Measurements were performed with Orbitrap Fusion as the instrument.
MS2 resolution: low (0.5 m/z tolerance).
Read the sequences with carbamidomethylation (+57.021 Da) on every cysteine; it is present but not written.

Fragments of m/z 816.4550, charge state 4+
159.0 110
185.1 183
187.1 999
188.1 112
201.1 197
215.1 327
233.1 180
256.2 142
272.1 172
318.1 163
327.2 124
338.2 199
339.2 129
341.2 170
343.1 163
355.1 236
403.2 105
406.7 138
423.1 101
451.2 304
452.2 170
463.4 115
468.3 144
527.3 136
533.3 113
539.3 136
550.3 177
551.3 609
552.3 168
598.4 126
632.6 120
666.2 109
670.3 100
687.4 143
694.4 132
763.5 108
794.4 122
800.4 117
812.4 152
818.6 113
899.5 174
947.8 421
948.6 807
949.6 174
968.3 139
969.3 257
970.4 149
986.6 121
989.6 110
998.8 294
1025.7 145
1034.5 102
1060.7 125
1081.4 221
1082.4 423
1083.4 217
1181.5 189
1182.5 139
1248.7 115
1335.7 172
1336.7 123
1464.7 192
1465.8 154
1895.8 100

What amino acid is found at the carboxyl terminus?
Lysine, written K.

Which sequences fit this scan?
TISALAIAALAEAATPYGIESFDSVLK[Label:13C(6)15N(2)]PLWK[Label:13C(6)15N(2)] (firm, 99%)

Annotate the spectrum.
159.0,imm W
187.1,a2
215.1,b2
341.2,y2
355.1,b4-H2O
463.4,b10++
468.3,b5-H2O
533.3,y4-H2O
539.3,b6-H2O
551.3,y4
552.3,y4 13C
632.6,y16+++
666.2,y17+++
670.3,b7
687.4,y5
794.4,b9-H2O
800.4,y6
812.4,b9
899.5,y7 or y15++
947.8,y16++
986.6,y8
989.6,y17-H2O++
998.8,y17++
1034.5,y18++
1060.7,y19-H2O++
1081.4,b22++
1248.7,y10
1335.7,y11
1336.7,y11 13C
1464.7,y12

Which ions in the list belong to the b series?
b2, b7, b9, b10 and b22.

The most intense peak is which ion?
m/z 187.1 is labelled a2, which refers to the first 2 residues (TI), charge 1+, minus CO.

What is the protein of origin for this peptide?
Splicing factor 3B subunit 1 (SF3B1, O75533), residues 703 to 733.

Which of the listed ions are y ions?
y2, y4, y5, y6, y8, y10, y11, y12, y16, y17 and y18.